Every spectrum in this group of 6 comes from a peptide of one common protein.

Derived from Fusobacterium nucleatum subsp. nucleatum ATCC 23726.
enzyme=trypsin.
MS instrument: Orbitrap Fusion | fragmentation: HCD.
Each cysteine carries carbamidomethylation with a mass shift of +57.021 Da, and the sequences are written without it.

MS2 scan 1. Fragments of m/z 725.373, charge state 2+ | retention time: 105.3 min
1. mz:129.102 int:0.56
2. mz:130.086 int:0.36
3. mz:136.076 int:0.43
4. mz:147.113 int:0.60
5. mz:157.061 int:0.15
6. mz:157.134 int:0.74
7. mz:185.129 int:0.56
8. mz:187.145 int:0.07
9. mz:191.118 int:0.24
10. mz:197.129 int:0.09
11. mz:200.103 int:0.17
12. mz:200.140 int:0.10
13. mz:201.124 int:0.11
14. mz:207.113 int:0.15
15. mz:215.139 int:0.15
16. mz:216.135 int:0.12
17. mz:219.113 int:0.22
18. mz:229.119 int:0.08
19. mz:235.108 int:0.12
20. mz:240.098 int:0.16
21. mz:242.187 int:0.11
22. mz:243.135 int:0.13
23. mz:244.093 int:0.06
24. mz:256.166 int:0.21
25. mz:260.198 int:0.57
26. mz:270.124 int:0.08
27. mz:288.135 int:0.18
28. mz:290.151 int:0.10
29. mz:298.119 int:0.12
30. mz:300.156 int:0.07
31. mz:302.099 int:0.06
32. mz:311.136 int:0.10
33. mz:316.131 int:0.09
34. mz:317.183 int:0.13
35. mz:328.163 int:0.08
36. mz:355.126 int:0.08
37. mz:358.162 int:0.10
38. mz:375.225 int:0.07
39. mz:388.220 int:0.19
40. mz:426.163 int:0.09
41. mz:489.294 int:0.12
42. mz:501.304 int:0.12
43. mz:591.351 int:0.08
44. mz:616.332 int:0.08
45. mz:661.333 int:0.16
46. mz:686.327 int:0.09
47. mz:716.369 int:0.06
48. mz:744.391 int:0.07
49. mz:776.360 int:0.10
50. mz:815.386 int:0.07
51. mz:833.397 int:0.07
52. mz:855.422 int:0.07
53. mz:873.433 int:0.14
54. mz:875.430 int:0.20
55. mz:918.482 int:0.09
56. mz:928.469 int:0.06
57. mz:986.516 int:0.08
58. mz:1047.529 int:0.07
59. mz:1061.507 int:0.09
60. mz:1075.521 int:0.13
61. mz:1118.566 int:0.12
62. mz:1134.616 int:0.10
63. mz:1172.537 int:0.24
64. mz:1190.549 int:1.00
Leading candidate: EWVDRFIEDLK (secure, 99%)
Fragment ions: {"147.113": "y1", "260.198": "y2", "375.225": "y3", "1134.616": "y9", "316.131": "b2", "686.327": "b5", "833.397": "b6", "1075.521": "b8", "1190.549": "b9", "129.102": "y1-H2O", "130.086": "y1-NH3", "242.187": "y2-H2O", "298.119": "b2-H2O", "815.386": "b6-H2O", "928.469": "b7-H2O", "1172.537": "b9-H2O", "288.135": "a2", "1047.529": "a8", "716.369": "precursor-H2O++", "358.162": "internal-IED"}

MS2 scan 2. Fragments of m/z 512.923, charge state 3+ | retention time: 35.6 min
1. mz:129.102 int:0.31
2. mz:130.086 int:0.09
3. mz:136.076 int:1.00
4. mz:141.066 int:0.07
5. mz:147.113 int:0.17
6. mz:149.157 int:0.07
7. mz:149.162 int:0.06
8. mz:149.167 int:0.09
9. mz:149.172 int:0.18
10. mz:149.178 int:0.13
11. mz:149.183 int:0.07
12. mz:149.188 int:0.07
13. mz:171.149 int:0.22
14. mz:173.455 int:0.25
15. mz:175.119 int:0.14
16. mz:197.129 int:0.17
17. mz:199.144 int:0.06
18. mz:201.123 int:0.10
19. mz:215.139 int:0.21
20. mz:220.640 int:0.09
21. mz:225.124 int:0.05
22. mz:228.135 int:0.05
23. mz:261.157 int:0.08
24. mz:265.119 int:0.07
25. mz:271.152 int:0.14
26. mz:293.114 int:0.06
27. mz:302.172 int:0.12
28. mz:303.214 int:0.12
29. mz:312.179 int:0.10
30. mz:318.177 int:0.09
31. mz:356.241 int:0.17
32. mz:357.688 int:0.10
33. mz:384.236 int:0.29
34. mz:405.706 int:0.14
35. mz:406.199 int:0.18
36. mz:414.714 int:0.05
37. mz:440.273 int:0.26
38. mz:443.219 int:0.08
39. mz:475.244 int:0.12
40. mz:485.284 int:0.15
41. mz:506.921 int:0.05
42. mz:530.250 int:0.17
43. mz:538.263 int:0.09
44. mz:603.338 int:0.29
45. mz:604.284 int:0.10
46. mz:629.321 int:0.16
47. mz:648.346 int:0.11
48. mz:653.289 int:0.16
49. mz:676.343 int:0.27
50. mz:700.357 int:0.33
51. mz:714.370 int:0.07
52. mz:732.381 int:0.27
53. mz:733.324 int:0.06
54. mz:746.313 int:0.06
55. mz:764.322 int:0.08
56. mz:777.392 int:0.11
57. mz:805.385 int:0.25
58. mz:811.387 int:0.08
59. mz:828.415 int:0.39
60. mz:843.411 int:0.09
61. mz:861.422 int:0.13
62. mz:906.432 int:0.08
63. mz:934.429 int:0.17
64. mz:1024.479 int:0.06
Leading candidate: RNIEYEEYHRK (secure, 99%)
Fragment ions: {"147.113": "y1", "303.214": "y2", "440.273": "y3", "220.640": "y3++", "603.338": "y4", "302.172": "y4++", "732.381": "y5", "861.422": "y6", "1024.479": "y7", "271.152": "b2", "384.236": "b3", "676.343": "b5", "805.385": "b6", "934.429": "b7", "129.102": "y1-H2O", "130.086": "y1-NH3", "714.370": "y5-H2O", "357.688": "y5-H2O++", "843.411": "y6-H2O", "356.241": "a3", "648.346": "a5", "777.392": "a6", "906.432": "a7", "506.921": "precursor-H2O+++", "228.135": "internal-NI", "265.119": "internal-EY-CO", "293.114": "internal-EY", "406.199": "internal-IEY", "136.076": "Y immonium"}

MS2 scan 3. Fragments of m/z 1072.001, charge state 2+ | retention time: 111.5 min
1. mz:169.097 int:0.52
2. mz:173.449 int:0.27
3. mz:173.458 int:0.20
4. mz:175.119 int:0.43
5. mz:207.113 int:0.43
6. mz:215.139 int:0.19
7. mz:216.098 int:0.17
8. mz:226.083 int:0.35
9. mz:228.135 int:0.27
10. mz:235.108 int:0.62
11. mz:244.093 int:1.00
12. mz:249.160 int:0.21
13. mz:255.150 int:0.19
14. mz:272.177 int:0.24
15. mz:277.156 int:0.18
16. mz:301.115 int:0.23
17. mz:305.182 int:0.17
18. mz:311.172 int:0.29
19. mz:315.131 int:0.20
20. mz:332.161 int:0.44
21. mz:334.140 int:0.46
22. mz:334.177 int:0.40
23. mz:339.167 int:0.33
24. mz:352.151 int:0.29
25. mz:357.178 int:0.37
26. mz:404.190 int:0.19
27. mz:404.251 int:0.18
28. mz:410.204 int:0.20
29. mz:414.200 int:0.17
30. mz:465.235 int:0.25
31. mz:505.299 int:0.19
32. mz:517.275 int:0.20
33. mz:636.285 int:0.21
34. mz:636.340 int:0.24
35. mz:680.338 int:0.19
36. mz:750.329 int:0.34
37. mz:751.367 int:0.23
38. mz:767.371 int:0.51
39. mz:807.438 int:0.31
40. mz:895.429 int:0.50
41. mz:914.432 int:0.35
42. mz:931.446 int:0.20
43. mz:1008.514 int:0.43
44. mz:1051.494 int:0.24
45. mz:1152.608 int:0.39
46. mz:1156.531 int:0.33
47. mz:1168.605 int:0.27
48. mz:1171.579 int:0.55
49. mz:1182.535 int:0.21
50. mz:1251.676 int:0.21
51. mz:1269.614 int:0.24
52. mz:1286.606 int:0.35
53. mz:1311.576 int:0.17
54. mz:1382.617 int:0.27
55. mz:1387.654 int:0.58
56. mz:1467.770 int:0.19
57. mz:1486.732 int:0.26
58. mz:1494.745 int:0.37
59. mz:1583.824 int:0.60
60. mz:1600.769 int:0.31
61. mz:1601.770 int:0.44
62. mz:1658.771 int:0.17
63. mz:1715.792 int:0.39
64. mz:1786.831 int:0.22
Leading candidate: ENLAGGDVTDYIQSYINDR (secure, 99%)
Fragment ions: {"175.119": "y1", "404.190": "y3", "517.275": "y4", "680.338": "y5", "767.371": "y6", "895.429": "y7", "1008.514": "y8", "1171.579": "y9", "1286.606": "y10", "1387.654": "y11", "1486.732": "y12", "1658.771": "y14", "1715.792": "y15", "1786.831": "y16", "244.093": "b2", "357.178": "b3", "226.083": "b2-H2O", "339.167": "b3-H2O", "410.204": "b4-H2O", "216.098": "a2", "228.135": "internal-NL", "249.160": "internal-YI-CO", "277.156": "internal-YI", "301.115": "internal-AGGD"}

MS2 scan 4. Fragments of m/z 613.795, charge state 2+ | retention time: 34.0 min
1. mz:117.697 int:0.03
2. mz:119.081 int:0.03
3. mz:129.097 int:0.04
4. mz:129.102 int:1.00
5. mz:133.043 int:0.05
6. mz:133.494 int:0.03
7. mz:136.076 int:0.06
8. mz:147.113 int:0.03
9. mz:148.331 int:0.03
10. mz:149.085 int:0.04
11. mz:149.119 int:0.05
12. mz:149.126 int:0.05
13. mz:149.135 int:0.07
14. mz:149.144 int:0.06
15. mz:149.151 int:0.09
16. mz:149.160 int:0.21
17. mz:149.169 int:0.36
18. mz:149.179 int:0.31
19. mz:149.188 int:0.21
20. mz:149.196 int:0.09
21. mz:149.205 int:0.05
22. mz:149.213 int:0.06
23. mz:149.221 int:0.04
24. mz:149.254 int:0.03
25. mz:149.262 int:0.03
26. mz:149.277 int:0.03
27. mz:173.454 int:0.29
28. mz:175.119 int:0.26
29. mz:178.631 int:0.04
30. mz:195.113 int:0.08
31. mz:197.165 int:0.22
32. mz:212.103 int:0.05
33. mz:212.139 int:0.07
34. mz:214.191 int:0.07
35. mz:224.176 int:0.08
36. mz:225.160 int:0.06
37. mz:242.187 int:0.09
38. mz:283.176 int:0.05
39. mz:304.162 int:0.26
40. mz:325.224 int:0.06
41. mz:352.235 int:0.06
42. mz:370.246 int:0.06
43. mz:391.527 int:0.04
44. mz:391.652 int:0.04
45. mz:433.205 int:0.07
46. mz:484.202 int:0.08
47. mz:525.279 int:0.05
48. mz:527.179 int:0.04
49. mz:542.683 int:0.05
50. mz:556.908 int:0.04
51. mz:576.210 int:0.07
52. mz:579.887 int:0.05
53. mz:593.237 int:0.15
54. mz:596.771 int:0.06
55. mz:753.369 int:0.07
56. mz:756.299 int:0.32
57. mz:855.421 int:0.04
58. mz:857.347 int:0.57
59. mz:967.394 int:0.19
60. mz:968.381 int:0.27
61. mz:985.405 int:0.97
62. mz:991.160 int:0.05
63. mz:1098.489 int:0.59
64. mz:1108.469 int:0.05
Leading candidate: KIQTYCEER (secure, 99%)
Fragment ions: {"175.119": "y1", "304.162": "y2", "433.205": "y3", "593.237": "y4", "756.299": "y5", "857.347": "y6", "985.405": "y7", "1098.489": "y8", "242.187": "b2", "370.246": "b3", "576.210": "y4-NH3", "967.394": "y7-H2O", "968.381": "y7-NH3", "484.202": "y7-H2O++", "224.176": "b2-H2O", "225.160": "b2-NH3", "352.235": "b3-H2O", "214.191": "a2", "133.043": "C(cam) immonium", "136.076": "Y immonium"}

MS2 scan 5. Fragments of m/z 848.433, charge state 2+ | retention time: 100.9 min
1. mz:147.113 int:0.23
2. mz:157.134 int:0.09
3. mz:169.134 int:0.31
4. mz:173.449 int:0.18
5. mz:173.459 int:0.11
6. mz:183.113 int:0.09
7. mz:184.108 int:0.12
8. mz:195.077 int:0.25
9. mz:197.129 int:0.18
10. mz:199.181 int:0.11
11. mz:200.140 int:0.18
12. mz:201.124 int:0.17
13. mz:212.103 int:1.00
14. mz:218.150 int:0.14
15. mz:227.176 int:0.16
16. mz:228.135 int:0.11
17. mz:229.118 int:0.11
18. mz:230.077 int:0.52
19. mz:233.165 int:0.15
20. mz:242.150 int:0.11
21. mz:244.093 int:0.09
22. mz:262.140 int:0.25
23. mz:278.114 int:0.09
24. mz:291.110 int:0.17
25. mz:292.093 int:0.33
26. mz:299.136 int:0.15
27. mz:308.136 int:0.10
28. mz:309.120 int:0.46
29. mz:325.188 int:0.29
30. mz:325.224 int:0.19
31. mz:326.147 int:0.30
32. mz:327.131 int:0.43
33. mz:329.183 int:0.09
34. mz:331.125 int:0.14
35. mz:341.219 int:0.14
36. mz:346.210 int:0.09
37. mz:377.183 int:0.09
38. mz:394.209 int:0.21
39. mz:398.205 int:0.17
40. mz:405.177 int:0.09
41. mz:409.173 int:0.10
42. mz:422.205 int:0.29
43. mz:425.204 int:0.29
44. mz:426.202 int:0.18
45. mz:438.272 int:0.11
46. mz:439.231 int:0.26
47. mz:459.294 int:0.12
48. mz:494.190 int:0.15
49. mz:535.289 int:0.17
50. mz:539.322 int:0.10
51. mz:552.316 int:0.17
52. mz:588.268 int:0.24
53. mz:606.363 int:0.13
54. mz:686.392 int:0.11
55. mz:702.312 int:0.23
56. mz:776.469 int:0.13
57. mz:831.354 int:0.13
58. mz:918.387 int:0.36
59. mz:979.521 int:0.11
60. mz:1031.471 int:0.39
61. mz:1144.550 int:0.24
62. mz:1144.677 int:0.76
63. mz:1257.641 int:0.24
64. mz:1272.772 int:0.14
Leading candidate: NPNLLILSENYYDK (secure, 99%)
Fragment ions: {"147.113": "y1", "262.140": "y2", "425.204": "y3", "588.268": "y4", "702.312": "y5", "831.354": "y6", "918.387": "y7", "1031.471": "y8", "1144.550": "y9", "1257.641": "y10", "212.103": "b2", "326.147": "b3", "439.231": "b4", "552.316": "b5", "195.077": "b2-NH3", "308.136": "b3-H2O", "309.120": "b3-NH3", "422.205": "b4-NH3", "535.289": "b5-NH3", "184.108": "a2", "183.113": "internal-LS-H2O", "199.181": "internal-LL-CO", "200.140": "internal-NL-CO", "201.124": "internal-LS", "227.176": "internal-LL", "228.135": "internal-NL", "244.093": "internal-EN", "278.114": "internal-NY", "325.188": "internal-PNL", "331.125": "internal-SEN", "341.219": "internal-NLL", "438.272": "internal-PNLL", "494.190": "internal-SENY"}

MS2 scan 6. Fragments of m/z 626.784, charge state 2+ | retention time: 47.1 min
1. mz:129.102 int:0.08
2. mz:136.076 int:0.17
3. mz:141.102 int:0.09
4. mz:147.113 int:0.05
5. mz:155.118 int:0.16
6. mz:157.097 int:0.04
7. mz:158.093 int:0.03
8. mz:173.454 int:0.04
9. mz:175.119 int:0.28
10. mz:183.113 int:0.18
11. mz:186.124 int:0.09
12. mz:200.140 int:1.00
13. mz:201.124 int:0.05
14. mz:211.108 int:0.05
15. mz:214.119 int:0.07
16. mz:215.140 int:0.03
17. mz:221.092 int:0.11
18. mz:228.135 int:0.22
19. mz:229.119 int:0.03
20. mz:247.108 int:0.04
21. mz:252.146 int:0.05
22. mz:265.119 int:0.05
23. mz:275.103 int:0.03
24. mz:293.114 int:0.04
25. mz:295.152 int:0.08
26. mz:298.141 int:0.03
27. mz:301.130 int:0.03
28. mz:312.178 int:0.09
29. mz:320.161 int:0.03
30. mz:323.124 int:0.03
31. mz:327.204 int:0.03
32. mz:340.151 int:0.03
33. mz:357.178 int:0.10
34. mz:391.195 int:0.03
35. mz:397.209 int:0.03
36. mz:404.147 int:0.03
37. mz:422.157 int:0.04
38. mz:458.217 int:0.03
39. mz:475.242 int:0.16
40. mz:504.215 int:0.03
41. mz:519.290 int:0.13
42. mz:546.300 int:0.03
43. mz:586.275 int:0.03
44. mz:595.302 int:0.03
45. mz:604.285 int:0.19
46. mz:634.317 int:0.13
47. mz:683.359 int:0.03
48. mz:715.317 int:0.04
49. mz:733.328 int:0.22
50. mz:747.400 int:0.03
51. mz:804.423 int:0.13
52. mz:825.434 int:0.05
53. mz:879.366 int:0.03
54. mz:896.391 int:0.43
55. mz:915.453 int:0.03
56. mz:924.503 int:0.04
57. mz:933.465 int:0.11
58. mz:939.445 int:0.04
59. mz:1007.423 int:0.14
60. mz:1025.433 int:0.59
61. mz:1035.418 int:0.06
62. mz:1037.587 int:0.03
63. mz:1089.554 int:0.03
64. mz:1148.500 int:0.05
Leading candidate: NIEYEEYHR (secure, 99%)
Fragment ions: {"175.119": "y1", "312.178": "y2", "475.242": "y3", "604.285": "y4", "733.328": "y5", "896.391": "y6", "1025.433": "y7", "228.135": "b2", "357.178": "b3", "158.093": "y1-NH3", "295.152": "y2-NH3", "458.217": "y3-NH3", "586.275": "y4-H2O", "715.317": "y5-H2O", "879.366": "y6-NH3", "1007.423": "y7-H2O", "504.215": "y7-H2O++", "211.108": "b2-NH3", "340.151": "b3-NH3", "200.140": "a2", "265.119": "internal-EY-CO", "275.103": "internal-EY-H2O", "293.114": "internal-EY", "301.130": "internal-YH", "404.147": "internal-EYE-H2O", "422.157": "internal-EYE", "136.076": "Y immonium"}

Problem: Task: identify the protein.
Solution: AlgX/AlgJ SGNH hydrolase-like domain-containing protein (HMPREF0397_1937, D5RFF2).

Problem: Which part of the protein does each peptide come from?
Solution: ENLAGGDVTDYIQSYINDR (45-63), RNIEYEEYHRK (104-114), NIEYEEYHR (105-113), KIQTYCEER (121-129), EWVDRFIEDLK (158-168), NPNLLILSENYYDK (220-233).

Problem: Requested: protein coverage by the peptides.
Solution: They cover 64 of 465 residues (14%).